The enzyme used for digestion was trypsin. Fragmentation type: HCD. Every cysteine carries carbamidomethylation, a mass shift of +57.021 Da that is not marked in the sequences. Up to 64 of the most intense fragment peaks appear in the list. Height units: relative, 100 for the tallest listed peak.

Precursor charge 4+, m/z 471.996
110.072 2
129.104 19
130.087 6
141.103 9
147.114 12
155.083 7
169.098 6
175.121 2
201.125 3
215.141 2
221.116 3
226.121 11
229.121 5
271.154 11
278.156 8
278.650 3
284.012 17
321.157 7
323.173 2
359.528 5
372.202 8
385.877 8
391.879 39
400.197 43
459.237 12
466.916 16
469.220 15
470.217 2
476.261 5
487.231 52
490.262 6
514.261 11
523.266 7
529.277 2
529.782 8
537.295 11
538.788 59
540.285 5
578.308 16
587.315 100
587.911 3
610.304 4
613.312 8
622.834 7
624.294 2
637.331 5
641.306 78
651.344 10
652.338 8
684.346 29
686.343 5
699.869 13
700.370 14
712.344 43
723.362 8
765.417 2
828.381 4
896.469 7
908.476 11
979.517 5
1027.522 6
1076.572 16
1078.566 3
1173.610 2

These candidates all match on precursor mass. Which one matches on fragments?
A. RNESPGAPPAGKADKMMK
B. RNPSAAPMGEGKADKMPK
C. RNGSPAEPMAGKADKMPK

The answer is RNESPGAPPAGKADKMMK, option A. Matched b and y ions per candidate: 22 for A, 2 for B and 9 for C.

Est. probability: 99%
Fragment ions:
- y1-18, 129.104
- y1-17, 130.087
- AP-28 internal, 141.103
- y1, 147.114
- PG internal, 155.083
- AP internal, 169.098
- PGA internal, 226.121
- b2, 271.154
- y2, 278.156
- b6^2, 321.157
- PGAP internal, 323.173
- y10^3, 359.528
- a3, 372.202
- y11^3, 391.879
- b3, 400.197
- a4, 459.237
- y14^3, 466.916
- b4-18, 469.220
- b4, 487.231
- y9^2, 490.262
- y10-18^2, 529.782
- y4, 537.295
- y10^2, 538.788
- PAGKAD internal, 540.285
- y11-18^2, 578.308
- y11^2, 587.315
- a6, 613.312
- y12^2, 622.834
- b6, 641.306
- y13^2, 651.344
- a7, 684.346
- y14^2, 699.869
- y14^2+i, 700.370
- b7, 712.344
- y6, 723.362
- y8, 908.476
- y9, 979.517
- y10, 1076.572